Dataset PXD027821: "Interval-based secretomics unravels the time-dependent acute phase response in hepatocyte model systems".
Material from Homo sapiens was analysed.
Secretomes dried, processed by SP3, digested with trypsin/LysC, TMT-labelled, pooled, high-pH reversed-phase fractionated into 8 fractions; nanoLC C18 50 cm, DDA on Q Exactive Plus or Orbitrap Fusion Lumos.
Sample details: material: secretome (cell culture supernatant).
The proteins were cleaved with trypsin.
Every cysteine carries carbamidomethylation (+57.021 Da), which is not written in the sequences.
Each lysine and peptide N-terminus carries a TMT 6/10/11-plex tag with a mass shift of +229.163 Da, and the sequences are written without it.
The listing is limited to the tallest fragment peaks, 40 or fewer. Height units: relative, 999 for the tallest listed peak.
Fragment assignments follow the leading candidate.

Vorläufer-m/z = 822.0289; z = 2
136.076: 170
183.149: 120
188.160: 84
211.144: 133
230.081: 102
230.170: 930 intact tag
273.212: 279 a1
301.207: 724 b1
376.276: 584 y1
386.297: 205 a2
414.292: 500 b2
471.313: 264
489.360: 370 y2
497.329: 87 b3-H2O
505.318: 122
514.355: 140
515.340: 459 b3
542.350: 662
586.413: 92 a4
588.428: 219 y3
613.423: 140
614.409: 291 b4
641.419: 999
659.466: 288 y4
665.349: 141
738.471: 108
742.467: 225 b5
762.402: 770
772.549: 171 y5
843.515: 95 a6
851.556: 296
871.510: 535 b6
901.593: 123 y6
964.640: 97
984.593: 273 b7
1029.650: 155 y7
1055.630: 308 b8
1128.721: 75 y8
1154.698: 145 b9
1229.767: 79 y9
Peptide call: AITVQEIAVLK (99%)
Mods: only the fixed ones
Calculated monoisotopic mass: 1642.0435 Da
Intensity explained: 62%
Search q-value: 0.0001
From protein: Pseudouridylate synthase 7 homolog (PUS7, Q96PZ0)
Protein positions: 297-307
Observed mass: 1642.043 Da